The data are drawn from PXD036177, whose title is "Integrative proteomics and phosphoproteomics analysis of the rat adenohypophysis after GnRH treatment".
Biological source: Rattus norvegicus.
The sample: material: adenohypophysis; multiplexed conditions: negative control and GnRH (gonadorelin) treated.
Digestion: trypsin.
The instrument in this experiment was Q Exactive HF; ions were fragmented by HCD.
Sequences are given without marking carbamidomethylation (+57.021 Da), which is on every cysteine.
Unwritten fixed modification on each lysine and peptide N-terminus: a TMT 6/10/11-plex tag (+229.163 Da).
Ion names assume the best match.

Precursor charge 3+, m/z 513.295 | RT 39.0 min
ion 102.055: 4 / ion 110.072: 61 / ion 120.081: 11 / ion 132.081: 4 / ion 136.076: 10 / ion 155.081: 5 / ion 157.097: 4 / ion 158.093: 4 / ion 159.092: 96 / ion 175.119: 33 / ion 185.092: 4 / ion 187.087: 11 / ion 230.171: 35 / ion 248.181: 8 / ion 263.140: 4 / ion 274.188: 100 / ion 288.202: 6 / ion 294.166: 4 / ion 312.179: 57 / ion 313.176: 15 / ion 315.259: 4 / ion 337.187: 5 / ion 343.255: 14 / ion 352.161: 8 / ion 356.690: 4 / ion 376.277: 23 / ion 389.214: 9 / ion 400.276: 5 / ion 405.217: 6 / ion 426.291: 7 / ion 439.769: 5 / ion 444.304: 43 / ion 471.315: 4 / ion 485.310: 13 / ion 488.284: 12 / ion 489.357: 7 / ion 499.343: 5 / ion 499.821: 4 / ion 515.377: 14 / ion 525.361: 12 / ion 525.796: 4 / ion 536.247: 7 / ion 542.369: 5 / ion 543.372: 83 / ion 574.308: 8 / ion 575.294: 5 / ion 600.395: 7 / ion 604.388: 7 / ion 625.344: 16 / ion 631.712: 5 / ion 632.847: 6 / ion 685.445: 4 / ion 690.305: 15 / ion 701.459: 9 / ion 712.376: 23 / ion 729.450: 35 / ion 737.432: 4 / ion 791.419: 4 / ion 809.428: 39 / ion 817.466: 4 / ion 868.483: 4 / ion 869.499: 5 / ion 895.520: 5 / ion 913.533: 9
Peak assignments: y1 = 175.119; y2 = 274.188; y3 = 389.214; y4 = 488.284; y5 = 625.344; y5²⁺ = 313.176; y6 = 712.376; y6²⁺ = 356.690; y7 = 809.428; y7²⁺ = 405.217; b1 = 343.255; b2 = 444.304; b3 = 543.372; b4 = 729.450; b6 = 913.533; b7²⁺ = 525.796; b9²⁺ = 632.847; y1-NH3 = 158.093; y7-H2O = 791.419; b2-H2O = 426.291; b3-H2O = 525.361; b6-H2O = 895.520; a1 = 315.259; a3 = 515.377; a4 = 701.459; internal PS-CO = 157.097; internal PS = 185.092; internal HVD = 352.161; internal PSHVD = 536.247; imm. H = 110.072; imm. W = 159.092; tag ion = 230.171
Best hit: ITVWPSHVDVR [99%]
Modifications: only the fixed ones
Molecular formula: C68[13C]4H113N18[15N]O18
Theoretical neutral mass: 1536.8616 Da
Matched intensity: 73%
Bonds covered: 10 of 10
Stretches of unproven order: none